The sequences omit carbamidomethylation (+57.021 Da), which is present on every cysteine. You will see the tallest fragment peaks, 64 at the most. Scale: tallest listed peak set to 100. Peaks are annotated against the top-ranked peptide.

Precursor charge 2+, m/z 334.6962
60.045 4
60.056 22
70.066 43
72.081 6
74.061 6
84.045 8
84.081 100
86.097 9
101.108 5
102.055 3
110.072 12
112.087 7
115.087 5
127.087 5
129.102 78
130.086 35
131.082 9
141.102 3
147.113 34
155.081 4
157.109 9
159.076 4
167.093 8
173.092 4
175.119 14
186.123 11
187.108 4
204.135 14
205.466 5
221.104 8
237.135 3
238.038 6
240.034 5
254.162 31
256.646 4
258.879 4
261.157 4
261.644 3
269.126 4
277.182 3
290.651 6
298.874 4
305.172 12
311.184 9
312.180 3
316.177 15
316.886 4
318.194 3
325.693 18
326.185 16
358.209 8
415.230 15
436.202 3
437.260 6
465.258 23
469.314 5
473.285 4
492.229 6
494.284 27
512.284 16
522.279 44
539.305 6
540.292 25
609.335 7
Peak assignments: imm(P) 70.066 | imm(K-NH3) 84.081 | imm(K) 101.108 | imm(R-NH3) 112.087 | y1-H2O 129.102 | y1-NH3 130.086 | y1 147.113 | y2-H2O 186.123 | y2-NH3 187.108 | y2 204.135 | b2-NH3 237.135 | b2 254.162 | y6^2 256.646 | y3 261.157 | b6^2 261.644 | internal-GPGG 269.126 | b3 311.184 | precursor-H2O^2 325.693 | precursor-NH3^2 326.185 | y4 358.209 | y5 415.230 | a5 437.260 | b5 465.258 | a6 494.284 | y6 512.284 | b6 522.279
Sequence: RPGPGGK 99%
PTMs: none; Elemental formula: C28H49N11O8; Calculated monoisotopic mass: 667.3766 Da; Precursor error: +1.9 ppm; Bond coverage: 6 of 6; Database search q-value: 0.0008; Taxon: Homo sapiens; Observed mass: 667.378 Da; Stretches of unproven order: none

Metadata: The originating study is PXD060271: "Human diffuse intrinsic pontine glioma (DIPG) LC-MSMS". The sample material stems from Homo sapiens. Enzymatic digestion was performed using trypsin. The peptide ions were fragmented by HCD; the mass spectrometer was Q Exactive HF.